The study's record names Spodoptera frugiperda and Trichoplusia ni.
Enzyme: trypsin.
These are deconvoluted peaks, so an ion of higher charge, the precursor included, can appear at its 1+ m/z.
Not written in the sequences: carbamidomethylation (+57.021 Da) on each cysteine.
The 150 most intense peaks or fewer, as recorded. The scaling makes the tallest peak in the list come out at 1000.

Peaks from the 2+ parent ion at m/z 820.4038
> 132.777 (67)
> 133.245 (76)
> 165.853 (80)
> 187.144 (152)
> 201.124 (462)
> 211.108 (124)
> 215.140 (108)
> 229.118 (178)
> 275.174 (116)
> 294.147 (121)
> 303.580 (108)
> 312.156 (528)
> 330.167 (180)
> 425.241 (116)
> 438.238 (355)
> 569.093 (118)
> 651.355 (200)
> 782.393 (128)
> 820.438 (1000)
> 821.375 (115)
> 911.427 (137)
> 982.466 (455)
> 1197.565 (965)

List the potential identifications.
  EVTLSQAEMNVYQK - 99%

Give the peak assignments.
int(TL-CO) = 187.144, a2 = 201.124, b2-H2O = 211.108, int(TL) = 215.140, b2 = 229.118, y2 = 275.174, b3-H2O = 312.156, b3 = 330.167, b4-H2O = 425.241, y3 = 438.238, y5 = 651.355, y6 = 782.393, y7 = 911.427, y8 = 982.466, y10 = 1197.565

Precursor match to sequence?
The expected m/z is 820.4034, making the error +0.4 ppm.

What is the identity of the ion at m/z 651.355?
At m/z 651.355: y5, corresponding to the last 5 residues (NVYQK), charge 1+.

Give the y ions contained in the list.
y2, y3, y5, y6, y7, y8 and y10.

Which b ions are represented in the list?
b2 and b3.